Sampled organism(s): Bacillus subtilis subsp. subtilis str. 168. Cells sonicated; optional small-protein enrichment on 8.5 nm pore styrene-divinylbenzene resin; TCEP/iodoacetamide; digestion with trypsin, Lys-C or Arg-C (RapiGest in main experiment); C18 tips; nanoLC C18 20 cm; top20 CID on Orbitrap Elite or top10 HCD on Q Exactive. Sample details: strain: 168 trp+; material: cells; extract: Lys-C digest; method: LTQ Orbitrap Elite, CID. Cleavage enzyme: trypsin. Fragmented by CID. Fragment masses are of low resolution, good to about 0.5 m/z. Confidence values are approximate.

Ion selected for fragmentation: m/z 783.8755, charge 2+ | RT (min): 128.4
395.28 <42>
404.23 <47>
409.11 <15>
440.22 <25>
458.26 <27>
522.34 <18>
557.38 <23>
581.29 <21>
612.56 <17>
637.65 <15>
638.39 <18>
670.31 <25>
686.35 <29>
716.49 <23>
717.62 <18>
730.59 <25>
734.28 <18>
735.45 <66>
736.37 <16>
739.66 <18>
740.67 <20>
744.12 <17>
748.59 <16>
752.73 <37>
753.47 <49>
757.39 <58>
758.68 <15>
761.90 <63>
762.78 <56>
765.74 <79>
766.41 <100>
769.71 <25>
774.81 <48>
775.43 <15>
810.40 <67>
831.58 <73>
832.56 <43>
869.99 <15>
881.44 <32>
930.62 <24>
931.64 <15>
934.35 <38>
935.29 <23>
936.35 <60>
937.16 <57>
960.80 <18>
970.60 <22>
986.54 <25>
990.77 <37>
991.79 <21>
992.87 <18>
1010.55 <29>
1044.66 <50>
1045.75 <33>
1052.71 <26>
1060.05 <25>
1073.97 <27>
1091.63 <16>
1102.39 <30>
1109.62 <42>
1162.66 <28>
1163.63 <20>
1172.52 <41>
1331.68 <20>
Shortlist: {"[Carbamyl]-AETIVEAGDGWTFK": "moderate"}
Observed mass: 1565.736 Da
Annotated peaks: [(395.28, "y3"), (440.22, "b4-H2O"), (458.26, "b4"), (557.38, "b5"), (581.29, "y4"), (638.39, "y5"), (686.35, "b6"), (753.47, "y6"), (757.39, "b7"), (774.81, "parent-H2O²⁺"), (810.40, "y7"), (881.44, "y8"), (986.54, "b10"), (1010.55, "y9"), (1109.62, "y10"), (1172.52, "b11")]